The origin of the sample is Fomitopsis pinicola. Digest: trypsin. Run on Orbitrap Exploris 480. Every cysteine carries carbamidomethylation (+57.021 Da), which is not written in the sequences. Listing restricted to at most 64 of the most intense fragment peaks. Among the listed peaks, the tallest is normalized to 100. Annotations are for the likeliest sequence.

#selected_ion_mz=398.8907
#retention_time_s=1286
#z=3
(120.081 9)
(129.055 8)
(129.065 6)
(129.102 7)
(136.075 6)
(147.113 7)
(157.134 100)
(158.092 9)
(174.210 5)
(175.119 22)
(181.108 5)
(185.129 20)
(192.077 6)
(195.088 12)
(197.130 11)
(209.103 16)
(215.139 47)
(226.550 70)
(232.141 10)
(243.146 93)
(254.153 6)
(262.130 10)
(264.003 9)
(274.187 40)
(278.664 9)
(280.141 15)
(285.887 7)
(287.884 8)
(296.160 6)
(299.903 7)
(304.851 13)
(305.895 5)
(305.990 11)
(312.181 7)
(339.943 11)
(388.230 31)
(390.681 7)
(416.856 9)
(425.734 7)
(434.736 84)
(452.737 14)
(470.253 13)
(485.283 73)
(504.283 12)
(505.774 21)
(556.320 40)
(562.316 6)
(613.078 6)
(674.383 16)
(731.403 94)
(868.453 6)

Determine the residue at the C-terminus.
Residue: arginine (R).

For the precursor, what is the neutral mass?
That works out to 1193.650 Da: (m/z − 1.00728) × 3.

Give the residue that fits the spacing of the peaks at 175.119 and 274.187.
Subtraction gives 99.068, which matches the residue mass of valine (V) (99.068).

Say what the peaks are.
y1 +R (175.119), y2 +V (274.187), y4 +TE (504.283), y6 +GL (674.383), y7 +G (731.403), y8 +H (868.453), y8 2+ (434.736), y9 2+ +A (470.253), y10 2+ +A (505.774), y11 2+ +L (562.316), b2 +AL (185.129), y1-NH3 (158.092), y8-H2O 2+ (425.734), a2 (157.134), int AH-CO (181.108), int HG (195.088), int LT-H2O (197.130), int AH (209.103), int LT (215.139), int AAH (280.141)

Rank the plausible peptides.
ALAAHGGLTEVR 99%

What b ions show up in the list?
b2.

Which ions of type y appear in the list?
y1, y2, y4, y6, y7, y8, y9, y10 and y11.